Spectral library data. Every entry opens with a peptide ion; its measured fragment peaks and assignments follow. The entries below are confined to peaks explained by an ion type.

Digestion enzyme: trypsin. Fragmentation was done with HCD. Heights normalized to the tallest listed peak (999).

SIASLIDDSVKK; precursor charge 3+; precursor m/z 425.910
147.113 ... 128 <y1>
159.076 ... 75 <int(AS)>
173.128 ... 966 <a2>
183.112 ... 12 <b2-H2O>
199.180 ... 124 <int(LI-CO)>
201.123 ... 204 <b2>
227.175 ... 42 <int(LI)>
231.061 ... 13 <int(DD)>
244.165 ... 999 <a3>
254.150 ... 168 <b3-H2O>
257.198 ... 18 <y2-H2O>
272.160 ... 58 <b3>
275.208 ... 111 <y2>
300.083 ... 52 <int(DDS-H2O)>
318.094 ... 22 <int(DDS)>
341.179 ... 17 <b4-H2O>
357.249 ... 84 <y3-NH3>
402.728 ... 43 <y7^2>
459.270 ... 55 <y8^2>
461.309 ... 59 <y4>
502.785 ... 18 <y9^2>
576.336 ... 105 <y5>
691.355 ... 334 <y6>
804.445 ... 320 <y7>
917.524 ... 67 <y8>
1004.563 ... 36 <y9>
Est. probability: 0.99

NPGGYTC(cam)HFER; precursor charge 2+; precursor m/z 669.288
175.119 ... 382 <y1>
184.108 ... 165 <a2>
195.076 ... 329 <b2-NH3>
212.102 ... 514 <b2>
251.114 ... 109 <b3-H2O>
252.097 ... 128 <b3-NH3>
304.161 ... 157 <y2>
309.120 ... 119 <b4-NH3>
416.180 ... 78 <y6-H2O^2>
451.229 ... 318 <y3>
563.737 ... 168 <y9^2>
588.289 ... 512 <y4>
603.261 ... 99 <y10-H2O^2>
603.763 ... 136 <y10-H2O^2 M+1>
612.267 ... 999 <y10^2>
748.313 ... 586 <y5>
849.365 ... 666 <y6>
1012.429 ... 413 <y7>
1069.450 ... 736 <y8>
1070.453 ... 813 <y8 M+1>
1126.469 ... 910 <y9>
Est. probability: 0.99

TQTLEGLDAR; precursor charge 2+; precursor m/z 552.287
158.092 ... 36 <y1-NH3>
175.119 ... 234 <y1>
187.144 ... 39 <int(TL-CO)>
197.128 ... 36 <int(TL-H2O)>
212.103 ... 73 <b2-H2O>
213.086 ... 72 <b2-NH3>
215.139 ... 47 <int(TL)>
230.113 ... 402 <b2>
246.156 ... 717 <y2>
313.149 ... 65 <b3-H2O>
331.163 ... 35 <b3>
361.181 ... 38 <y3>
531.289 ... 456 <y5>
660.329 ... 391 <y6>
773.414 ... 379 <y7>
874.461 ... 999 <y8>
Est. probability: 0.99

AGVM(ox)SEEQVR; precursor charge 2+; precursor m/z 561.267
157.097 ... 33 <int(GV)>
158.092 ... 18 <y1-NH3>
175.119 ... 154 <y1>
200.139 ... 30 <a3>
228.135 ... 352 <b3>
235.074 ... 35 <int(M(ox)S)>
274.187 ... 44 <y2>
311.172 ... 29 <b4-CH4SO>
375.168 ... 35 <b4>
402.245 ... 58 <y3>
415.705 ... 151 <y7-CH4SO^2>
438.698 ... 52 <y7-H2O^2>
447.703 ... 133 <y7^2>
531.287 ... 280 <y4>
660.329 ... 219 <y5>
729.357 ... 113 <y6-H2O>
747.361 ... 999 <y6>
830.399 ... 455 <y7-CH4SO>
894.397 ... 437 <y7>
Est. probability: 0.99

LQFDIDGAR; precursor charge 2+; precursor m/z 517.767
158.092 ... 16 <y1-NH3>
175.119 ... 122 <y1>
225.123 ... 121 <b2-NH3>
242.150 ... 276 <b2>
244.093 ... 19 <int(DGA)>
263.101 ... 25 <int(FD)>
286.150 ... 19 <y3-NH3>
303.177 ... 509 <y3>
401.176 ... 31 <y4-NH3>
418.205 ... 142 <y4>
452.218 ... 82 <y8-H2O^2>
452.717 ... 94 <y8-H2O^2 M+1>
531.289 ... 331 <y5>
646.315 ... 274 <y6>
793.384 ... 999 <y7>
904.412 ... 156 <y8-NH3>
921.442 ... 60 <y8>
Est. probability: 0.99